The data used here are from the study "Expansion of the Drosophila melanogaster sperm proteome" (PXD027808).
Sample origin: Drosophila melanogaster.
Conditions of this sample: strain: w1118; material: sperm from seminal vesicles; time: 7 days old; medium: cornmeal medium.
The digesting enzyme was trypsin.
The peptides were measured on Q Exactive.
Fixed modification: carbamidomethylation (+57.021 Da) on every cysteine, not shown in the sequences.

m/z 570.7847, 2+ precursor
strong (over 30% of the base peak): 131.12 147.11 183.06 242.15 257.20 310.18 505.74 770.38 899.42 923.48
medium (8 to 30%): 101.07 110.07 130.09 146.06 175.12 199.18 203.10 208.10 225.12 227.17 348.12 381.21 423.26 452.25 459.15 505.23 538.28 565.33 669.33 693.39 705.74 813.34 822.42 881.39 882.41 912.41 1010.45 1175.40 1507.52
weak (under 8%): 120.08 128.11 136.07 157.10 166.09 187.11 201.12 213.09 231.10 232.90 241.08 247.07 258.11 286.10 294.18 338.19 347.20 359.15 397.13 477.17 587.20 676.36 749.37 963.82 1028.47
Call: LQETMDIYK
Probability correct: 99%
Lower-ranked matches: nothing close
PTMs: none | Formula: C50H81N11O17S | Precursor mass error: +1.4 ppm | Backbone bonds with an ion: 7 of 8 | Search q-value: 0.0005 | Measured neutral mass: 1139.555 Da
Peak annotations: 899.42: y7 | 242.15: b2 | 310.18: y2 | 147.11: y1 | 770.38: y6 | 1010.45: y8-NH3 | 225.12: b2-NH3 | 505.23: y8-H2O^2 | 423.26: y3 | 130.09: y1-NH3 | 538.28: y4 | 203.10: int ET-CO | 669.33: y5 | 348.12: int TMD | 101.07: Imm-Q | 213.09: int ET-H2O | 477.17: int ETMD | 231.10: int ET | 136.07: Imm-Y | 258.11: int QE | 247.07: int MD | 359.15: int QET